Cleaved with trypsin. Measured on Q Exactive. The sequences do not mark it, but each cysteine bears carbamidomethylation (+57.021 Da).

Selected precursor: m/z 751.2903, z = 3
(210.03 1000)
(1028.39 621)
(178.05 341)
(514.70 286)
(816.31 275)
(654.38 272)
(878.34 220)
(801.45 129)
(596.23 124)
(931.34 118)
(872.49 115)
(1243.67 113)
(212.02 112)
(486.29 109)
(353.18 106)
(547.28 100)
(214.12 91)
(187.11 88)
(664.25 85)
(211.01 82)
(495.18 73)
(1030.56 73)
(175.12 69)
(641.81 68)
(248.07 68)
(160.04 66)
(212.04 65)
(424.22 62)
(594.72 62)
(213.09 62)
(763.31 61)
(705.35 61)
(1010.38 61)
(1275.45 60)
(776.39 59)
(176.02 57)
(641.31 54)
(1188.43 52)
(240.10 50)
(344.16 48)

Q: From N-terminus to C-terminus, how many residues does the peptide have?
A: 18 residues in total.

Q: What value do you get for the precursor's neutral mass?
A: 2250.849 Da, i.e. (m/z − 1.00728) × 3.

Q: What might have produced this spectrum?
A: DVKCDMEVSCPDGYTCCR
Certainty: 99%

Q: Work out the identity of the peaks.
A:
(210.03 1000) ?
(1028.39 621) y8
(178.05 341) ?
(514.70 286) y8++
(816.31 275) y6
(654.38 272) ?
(878.34 220) b7
(801.45 129) ?
(596.23 124) y4
(931.34 118) y7
(872.49 115) ?
(1243.67 113) ?
(212.02 112) ?
(486.29 109) ?
(353.18 106) ?
(547.28 100) ?
(214.12 91) ?
(187.11 88) a2
(664.25 85) ?
(211.01 82) ?
(495.18 73) y3
(1030.56 73) ?
(175.12 69) y1
(641.81 68) ?
(248.07 68) ?
(160.04 66) ?
(212.04 65) ?
(424.22 62) ?
(594.72 62) y9++
(213.09 62) ?
(763.31 61) ?
(705.35 61) ?
(1010.38 61) y8-H2O
(1275.45 60) y10
(776.39 59) ?
(176.02 57) ?
(641.31 54) ?
(1188.43 52) y9
(240.10 50) ?
(344.16 48) ?

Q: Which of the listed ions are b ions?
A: b7.